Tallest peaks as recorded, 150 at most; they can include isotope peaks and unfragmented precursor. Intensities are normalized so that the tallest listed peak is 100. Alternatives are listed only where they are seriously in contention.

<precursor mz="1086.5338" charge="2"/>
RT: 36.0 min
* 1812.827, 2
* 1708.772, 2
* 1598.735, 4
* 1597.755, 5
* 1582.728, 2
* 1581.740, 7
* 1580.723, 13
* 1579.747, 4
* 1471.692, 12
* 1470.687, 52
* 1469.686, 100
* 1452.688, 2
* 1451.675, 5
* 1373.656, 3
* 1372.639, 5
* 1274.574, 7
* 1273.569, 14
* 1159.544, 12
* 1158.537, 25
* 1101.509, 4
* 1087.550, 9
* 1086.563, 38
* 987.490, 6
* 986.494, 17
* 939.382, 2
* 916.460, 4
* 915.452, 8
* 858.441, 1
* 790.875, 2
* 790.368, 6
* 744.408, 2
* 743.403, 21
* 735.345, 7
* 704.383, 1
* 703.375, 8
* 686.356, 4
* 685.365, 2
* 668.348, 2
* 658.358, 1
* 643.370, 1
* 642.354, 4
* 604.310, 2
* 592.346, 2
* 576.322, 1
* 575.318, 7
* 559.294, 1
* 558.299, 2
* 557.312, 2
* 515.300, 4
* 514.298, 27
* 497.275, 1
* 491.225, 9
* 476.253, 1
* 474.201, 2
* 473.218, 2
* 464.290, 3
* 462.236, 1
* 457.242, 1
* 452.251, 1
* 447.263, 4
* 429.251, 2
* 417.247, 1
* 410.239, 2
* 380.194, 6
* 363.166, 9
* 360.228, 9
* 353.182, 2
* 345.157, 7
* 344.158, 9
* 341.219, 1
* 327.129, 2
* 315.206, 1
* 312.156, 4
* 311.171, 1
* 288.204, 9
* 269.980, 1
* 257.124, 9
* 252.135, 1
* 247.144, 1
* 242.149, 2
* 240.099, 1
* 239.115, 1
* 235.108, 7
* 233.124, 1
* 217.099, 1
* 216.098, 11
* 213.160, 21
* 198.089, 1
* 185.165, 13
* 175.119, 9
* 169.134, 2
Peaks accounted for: y1 (175.119), a2 (185.165), int(SQ-H2O) (198.089), b2 (213.160), int(SQ) (216.098), int(FS-H2O) (217.099), int(FS) (235.108), int(VF) (247.144), int(QQ) (257.124), y2 (288.204), int(PVD) (312.156), int(SQQ) (344.158), int(FSQ-H2O) (345.157), b3 (360.228), int(FSQ) (363.166), y3 (417.247), b4-H2O (429.251), b4 (447.263), int(VFSQ) (462.236), int(FSQQ) (491.225), y4-NH3 (497.275), y4 (514.298), y4 iso1 (515.300), b5-H2O (557.312), b5-NH3 (558.299), b5 (575.318), b5 iso1 (576.322), y5 (642.354), b6-H2O (685.365), b6-NH3 (686.356), b6 (703.375), b6 iso1 (704.383), y14²⁺ (735.345), y6 (743.403), y6 iso1 (744.408), y15-H2O²⁺ (790.368), y15-H2O²⁺ iso1 (790.875), y7 (858.441), y8 (915.452), y8 iso1 (916.460), y9 (986.494), y9 iso1 (987.490), y10 (1101.509), y11 (1158.537), y11 iso1 (1159.544), y12 (1273.569), y12 iso1 (1274.574), y13 (1372.639), y14-H2O (1451.675), y14-H2O iso1 (1452.688), y14 (1469.686), y14 iso1 (1470.687), y14 iso2 (1471.692), y15-H2O (1579.747), y15-NH3 (1580.723), y15 (1597.755), y16-NH3 (1708.772), y17 (1812.827)
Likeliest peptide: LVFSQQPVDGDAGDTQPELR
Probability correct: 0.50
Other possibilities: LVFSQQPVDGDAGDTQPEIR - 0.50
Mass alone cannot separate the I and L versions.
Observed mass: 2171.053 Da

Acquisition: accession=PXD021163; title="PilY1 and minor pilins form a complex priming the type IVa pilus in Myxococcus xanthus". Sample source (organism): Myxococcus xanthus DK 1622. Enzyme used for proteolysis: trypsin. MS instrument: Q Exactive.